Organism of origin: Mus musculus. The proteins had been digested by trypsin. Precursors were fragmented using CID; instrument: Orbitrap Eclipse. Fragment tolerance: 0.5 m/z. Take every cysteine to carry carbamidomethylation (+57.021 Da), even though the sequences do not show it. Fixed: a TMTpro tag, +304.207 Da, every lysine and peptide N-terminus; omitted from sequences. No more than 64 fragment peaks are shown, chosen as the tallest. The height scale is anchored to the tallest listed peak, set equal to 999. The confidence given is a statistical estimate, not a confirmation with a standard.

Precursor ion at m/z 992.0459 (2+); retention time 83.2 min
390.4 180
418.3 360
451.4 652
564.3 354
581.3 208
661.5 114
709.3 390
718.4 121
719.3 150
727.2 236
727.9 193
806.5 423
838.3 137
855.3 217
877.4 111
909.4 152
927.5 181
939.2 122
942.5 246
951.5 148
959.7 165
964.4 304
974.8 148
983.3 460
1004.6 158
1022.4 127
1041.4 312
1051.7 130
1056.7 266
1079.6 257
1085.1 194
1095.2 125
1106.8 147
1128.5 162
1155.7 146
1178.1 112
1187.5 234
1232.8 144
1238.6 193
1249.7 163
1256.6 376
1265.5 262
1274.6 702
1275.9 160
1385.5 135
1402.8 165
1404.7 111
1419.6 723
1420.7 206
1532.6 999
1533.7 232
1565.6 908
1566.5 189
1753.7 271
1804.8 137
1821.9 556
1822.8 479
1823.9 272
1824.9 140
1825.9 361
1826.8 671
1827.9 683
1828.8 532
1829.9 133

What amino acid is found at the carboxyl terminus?
Lysine (K)

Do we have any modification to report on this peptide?
No reportable modification.

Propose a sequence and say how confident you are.
LYQSMNSQYLK
Certainty: near certain

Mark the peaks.
1532.6: b10, 1565.6: y10, 1419.6: b9, 1274.6: y8, 451.4: y1, 983.3: precursor-H2O++, 709.3: b3, 1256.6: b8, 418.3: b1, 564.3: y2, 1041.4: b6, 1056.7: y6, 942.5: y5, 727.2: y3, 1187.5: y7, 1533.7: b10 isotope, 855.3: y4, 581.3: b2, 1420.7: b9 isotope, 1238.6: b8-H2O, 1566.5: y10 isotope, 927.5: b5, 390.4: a1, 1402.8: y9, 1128.5: b7, 909.4: b5-H2O

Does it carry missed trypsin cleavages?
There are none.